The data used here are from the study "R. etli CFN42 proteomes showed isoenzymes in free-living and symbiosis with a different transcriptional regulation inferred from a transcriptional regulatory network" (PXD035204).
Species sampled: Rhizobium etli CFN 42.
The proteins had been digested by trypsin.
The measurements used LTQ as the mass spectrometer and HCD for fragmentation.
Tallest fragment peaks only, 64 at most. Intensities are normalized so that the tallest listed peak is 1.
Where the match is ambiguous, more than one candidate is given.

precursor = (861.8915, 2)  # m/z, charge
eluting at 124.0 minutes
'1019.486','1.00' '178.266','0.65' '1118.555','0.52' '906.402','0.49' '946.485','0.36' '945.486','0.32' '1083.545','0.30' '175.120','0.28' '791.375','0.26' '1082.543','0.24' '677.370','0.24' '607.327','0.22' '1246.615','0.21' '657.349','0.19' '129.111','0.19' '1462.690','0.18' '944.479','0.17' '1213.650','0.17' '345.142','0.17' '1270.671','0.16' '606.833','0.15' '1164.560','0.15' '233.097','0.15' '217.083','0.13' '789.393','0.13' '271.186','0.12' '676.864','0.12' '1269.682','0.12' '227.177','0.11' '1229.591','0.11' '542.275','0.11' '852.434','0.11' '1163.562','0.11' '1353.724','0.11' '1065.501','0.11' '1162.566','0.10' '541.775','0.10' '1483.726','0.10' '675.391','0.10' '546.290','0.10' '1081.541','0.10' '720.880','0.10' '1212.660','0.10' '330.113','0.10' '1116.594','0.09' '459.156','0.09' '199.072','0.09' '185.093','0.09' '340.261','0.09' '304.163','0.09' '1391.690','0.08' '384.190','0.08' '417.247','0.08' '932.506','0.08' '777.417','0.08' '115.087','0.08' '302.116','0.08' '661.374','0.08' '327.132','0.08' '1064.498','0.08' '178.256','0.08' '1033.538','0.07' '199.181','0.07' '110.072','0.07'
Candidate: EMSEQVLDNMEIER 99%
Chemical formula: C69H115N19O28S2 | Calculated monoisotopic mass: 1721.7600 Da | Precursor error: +4.9 ppm | Cleavages seen: 10 of 13 | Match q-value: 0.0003 | Source protein: Elongation factor 4 (lepA, Q2KDL5) | Organism: Rhizobium etli | Measured neutral mass: 1721.768 Da | Order taken from the database: E1-M2, S3-E4, N9-M10
What each peak is: 1019.486 = y8; 1118.555 = y9; 906.402 = y7; 175.120 = y1; 791.375 = y6; 1246.615 = y10; 1462.690 = y12; 345.142 = internal SEQ; 233.097 = a2; 1229.591 = y10-NH3; 546.290 = y4; 330.113 = b3-H2O; 459.156 = b4-H2O; 304.163 = y2; 417.247 = y3; 327.132 = internal SEQ-H2O